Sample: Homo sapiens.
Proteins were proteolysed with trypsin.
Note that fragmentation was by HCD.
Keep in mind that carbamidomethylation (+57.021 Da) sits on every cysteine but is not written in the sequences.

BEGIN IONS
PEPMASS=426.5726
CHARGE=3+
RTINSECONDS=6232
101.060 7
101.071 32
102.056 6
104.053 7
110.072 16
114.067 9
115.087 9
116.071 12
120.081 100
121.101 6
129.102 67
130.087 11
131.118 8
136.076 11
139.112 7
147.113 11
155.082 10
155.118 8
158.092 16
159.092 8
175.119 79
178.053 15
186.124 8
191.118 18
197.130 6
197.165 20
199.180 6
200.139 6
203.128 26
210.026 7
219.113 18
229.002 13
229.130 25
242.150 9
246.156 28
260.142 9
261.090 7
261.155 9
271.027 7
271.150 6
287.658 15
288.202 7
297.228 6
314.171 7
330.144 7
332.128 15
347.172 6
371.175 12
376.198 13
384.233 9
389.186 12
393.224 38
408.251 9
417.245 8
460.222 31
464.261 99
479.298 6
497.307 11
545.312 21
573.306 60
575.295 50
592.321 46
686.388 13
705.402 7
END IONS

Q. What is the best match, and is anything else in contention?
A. KMEAILQAFAR (confidence 0.99)

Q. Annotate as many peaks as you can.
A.
immonium Q 101.07
immonium E 102.06
immonium M 104.05
immonium F 120.08
y1-17 158.09
y1 175.12
internal AF-28 191.12
internal AF 219.11
y2-17 229.13
internal LQ 242.15
y2 246.16
b2 260.14
internal ME 261.09
internal EAI 314.17
internal MEA 332.13
internal QAF 347.17
b3-18 371.18
y3-17 376.20
b3 389.19
y3 393.22
b4 460.22
y4 464.26
a5 545.31
b5 573.31
y5-17 575.30
y5 592.32
b6 686.39
y6 705.40